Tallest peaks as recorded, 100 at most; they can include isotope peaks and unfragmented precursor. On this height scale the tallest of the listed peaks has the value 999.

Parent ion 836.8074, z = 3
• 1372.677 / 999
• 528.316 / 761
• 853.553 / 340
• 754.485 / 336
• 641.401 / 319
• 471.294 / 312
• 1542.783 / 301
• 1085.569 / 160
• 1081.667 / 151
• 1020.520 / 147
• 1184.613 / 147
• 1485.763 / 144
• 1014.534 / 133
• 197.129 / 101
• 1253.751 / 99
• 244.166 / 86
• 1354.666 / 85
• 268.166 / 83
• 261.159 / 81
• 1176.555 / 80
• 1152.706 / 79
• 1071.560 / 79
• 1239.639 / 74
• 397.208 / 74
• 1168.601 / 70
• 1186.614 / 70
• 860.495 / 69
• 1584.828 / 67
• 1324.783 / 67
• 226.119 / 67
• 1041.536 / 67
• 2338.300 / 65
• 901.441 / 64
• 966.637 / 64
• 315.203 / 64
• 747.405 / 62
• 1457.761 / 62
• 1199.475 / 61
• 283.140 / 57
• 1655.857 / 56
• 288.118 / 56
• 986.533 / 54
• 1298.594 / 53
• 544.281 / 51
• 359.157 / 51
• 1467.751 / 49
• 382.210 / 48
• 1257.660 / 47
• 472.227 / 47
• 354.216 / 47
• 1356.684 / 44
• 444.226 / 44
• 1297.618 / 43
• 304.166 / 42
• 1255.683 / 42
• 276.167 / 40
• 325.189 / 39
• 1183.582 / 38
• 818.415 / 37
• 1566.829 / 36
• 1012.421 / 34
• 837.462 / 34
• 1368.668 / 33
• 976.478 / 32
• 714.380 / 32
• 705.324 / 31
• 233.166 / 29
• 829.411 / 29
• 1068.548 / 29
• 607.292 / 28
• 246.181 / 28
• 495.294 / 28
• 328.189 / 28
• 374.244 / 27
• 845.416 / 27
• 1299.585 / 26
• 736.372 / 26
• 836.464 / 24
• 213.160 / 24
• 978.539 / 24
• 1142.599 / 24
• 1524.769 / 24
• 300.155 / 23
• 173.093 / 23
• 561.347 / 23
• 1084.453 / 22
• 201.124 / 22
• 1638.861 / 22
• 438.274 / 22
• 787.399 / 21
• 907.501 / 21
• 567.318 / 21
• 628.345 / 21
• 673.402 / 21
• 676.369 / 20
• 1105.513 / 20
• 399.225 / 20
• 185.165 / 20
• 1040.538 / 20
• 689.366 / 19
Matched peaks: 173.093 int. AT, 185.165 int. IV-CO, 197.129 int. VP, 213.160 int. IV, 226.119 int. PQ, 246.181 y2, 268.166 b3, 283.140 int. GPQ, 288.118 int. TAD, 300.155 int. VAE, 325.189 int. PQV, 328.189 int. DIV, 359.157 int. ATAD, 374.244 y3, 382.210 int. GPQV, 397.208 int. PVAE, 399.225 int. ADIV, 438.274 b5, 471.294 y4, 528.316 y5, 544.281 int. PVAEF, 567.318 b6, 628.345 b12²⁺, 641.401 y6, 714.380 b7, 754.485 y7, 853.553 y8, 966.637 y9, 1071.560 b10, 1081.667 y10, 1152.706 y11, 1184.613 b11, 1253.751 y12, 1255.683 b12, 1324.783 y13, 1524.769 b15-H2O, 1542.783 b15, 1638.861 b16-NH3, 1655.857 b16, 2338.300 y22
Candidate: AVPVAEFKDNIATADIVLLGPQVK (99%)
Mods: none | Intensity explained: 51% | Backbone bonds with an ion: 18 of 23 | Precursor neutral mass: 2507.400 Da

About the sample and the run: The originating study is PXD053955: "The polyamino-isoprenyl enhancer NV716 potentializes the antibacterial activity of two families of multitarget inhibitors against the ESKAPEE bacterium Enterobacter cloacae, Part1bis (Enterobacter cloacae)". Taxonomy: Enterobacter cloacae. Recorded for this sample: strain: ATCC 23355; material: cell lysate; extract: streptavidin enrichment of click-labelled proteins. Enzyme used for proteolysis: trypsin. Acquisition instrument: Q Exactive Plus. The peak lists were processed by MaxQuant, which moves fragments of known charge to their 1+ m/z.